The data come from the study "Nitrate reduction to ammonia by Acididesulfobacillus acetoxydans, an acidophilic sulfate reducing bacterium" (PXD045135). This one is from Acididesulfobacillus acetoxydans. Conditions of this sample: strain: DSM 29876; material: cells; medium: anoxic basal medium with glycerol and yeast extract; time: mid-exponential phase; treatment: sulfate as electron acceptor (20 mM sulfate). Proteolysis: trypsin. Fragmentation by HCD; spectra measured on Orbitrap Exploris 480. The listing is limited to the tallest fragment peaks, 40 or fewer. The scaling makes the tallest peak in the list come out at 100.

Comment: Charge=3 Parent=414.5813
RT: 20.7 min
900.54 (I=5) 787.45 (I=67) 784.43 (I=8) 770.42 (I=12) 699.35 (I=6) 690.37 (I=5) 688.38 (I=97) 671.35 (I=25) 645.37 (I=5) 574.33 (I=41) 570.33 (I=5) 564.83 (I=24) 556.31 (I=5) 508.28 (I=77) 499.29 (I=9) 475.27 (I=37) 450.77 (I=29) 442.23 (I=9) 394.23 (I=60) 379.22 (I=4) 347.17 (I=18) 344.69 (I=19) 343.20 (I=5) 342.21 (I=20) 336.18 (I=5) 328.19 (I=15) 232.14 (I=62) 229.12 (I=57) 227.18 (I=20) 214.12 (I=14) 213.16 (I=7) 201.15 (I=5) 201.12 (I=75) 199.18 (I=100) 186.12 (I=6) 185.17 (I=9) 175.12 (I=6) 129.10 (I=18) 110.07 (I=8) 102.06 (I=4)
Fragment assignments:
175.12 → y1 +R
232.14 → y2 +G
347.17 → y3 +D
475.27 → y4 +K
574.33 → y5 +V
688.38 → y6 +N
344.69 → y6++
787.45 → y7 +V
394.23 → y7++
900.54 → y8 +I
450.77 → y8++
508.28 → y9++ +D
564.83 → y10++ +L
227.18 → b2 +LL
342.21 → b3 +D
671.35 → y6-NH3
336.18 → y6-NH3++
770.42 → y7-NH3
556.31 → y10-NH3++
199.18 → a2
185.17 → IV-CO internal
186.12 → VN-CO internal
201.12 → LD-CO internal
213.16 → IV internal
214.12 → VN internal
229.12 → LD internal
328.19 → DIV internal
442.23 → DIVN internal
Leading candidate: LLDIVNVKDGR, very strong, 99%
Calculated monoisotopic mass: 1240.7139 Da | Mass error: +6.5 ppm | Backbone bonds with an ion: 10 of 10 | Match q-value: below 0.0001 | Source protein: Sporulation protein, YlmC/YmxH (DEACI_0179, A0A8S0W563)